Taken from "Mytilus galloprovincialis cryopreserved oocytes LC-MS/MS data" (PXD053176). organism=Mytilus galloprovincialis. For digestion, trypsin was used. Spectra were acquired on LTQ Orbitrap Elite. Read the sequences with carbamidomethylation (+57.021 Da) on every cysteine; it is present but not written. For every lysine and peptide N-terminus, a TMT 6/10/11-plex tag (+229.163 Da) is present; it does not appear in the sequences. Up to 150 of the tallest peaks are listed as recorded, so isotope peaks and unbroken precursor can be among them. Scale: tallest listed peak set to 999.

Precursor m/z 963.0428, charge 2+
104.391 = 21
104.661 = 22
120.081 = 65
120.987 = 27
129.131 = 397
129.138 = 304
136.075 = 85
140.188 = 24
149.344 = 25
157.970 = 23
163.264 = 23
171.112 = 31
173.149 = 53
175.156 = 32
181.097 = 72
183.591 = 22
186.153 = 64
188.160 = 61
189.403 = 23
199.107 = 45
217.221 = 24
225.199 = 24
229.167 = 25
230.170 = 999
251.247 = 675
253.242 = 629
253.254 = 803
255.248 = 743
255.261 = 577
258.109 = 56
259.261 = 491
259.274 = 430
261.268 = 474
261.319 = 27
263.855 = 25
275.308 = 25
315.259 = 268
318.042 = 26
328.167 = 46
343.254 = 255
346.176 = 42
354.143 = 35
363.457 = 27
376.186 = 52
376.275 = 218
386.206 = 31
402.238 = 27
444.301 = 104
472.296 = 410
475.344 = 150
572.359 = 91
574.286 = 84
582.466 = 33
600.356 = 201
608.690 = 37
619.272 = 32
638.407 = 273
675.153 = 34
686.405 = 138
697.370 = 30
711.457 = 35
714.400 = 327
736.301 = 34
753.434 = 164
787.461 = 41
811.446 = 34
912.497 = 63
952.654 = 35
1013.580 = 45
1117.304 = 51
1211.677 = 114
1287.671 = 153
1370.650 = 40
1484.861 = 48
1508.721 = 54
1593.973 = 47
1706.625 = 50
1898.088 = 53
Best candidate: IEQNPTFLDYVK
Reliability: almost certain
Mods: only the fixed ones
Molecular formula: C84[13C]8H143N17[15N]2O25
Calculated monoisotopic mass: 1924.0712 Da
Precursor error: -0.1 ppm
Share of listed intensity explained: 45%
Organism: Mytilus galloprovincialis
Ions assigned:
376.275	y1
475.344	y2
638.407	y3
753.434	y4
1013.580	y6
1211.677	y8
343.254	b1
472.296	b2
600.356	b3
714.400	b4
811.446	b5
912.497	b6
1287.671	b9
697.370	b4-NH3
315.259	a1
444.301	a2
572.359	a3
686.405	a4
328.167	internal-PTF-H2O
346.176	internal-PTF
376.186	internal-FLD
574.286	internal-PTFLD
120.081	Imm-F
136.075	Imm-Y
230.170	whole tag
129.131	tag reporter
129.138	tag reporter